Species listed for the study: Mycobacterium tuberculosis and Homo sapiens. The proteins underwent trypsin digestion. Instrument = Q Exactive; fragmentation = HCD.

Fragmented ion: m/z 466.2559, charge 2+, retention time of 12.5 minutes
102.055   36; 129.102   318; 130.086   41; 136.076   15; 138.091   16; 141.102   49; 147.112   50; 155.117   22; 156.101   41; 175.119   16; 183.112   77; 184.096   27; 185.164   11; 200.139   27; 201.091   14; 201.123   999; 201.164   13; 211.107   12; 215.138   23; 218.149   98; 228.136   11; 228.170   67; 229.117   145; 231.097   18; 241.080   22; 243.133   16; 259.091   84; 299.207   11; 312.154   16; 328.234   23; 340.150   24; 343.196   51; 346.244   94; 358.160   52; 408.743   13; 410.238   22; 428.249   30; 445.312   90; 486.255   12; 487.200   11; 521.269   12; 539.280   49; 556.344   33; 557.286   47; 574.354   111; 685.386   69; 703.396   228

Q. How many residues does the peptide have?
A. Peptide length = 8 residues.

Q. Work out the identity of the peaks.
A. y1 +K = 147.112, y2 +A = 218.149, y3 +K = 346.244, y4 +V = 445.312, y5 +E = 574.354, y6 +E = 703.396, y7²⁺ +L = 408.743, b2 +DL = 229.117, b3 +E = 358.160, b4 +E = 487.200, y1-H2O = 129.102, y1-NH3 = 130.086, y2-H2O = 200.139, y3-H2O = 328.234, y5-H2O = 556.344, y6-H2O = 685.386, y6-H2O²⁺ = 343.196, b2-H2O = 211.107, b3-H2O = 340.150, a2 = 201.123, int(LE-CO) = 215.138, int(VK) = 228.170, int(EE-CO) = 231.097, int(EE-H2O) = 241.080, int(LE) = 243.133, int(EE) = 259.091, int(VKA) = 299.207, int(EVKA) = 428.249, int(EEVK) = 486.255, imm(E) = 102.055

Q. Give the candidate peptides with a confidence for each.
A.
1) DLEEVKAK: 99%

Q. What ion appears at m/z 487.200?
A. At m/z 487.200 the ion is b4, which denotes the first 4 residues (DLEE), charge 1+.

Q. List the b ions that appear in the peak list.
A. b2, b3 and b4.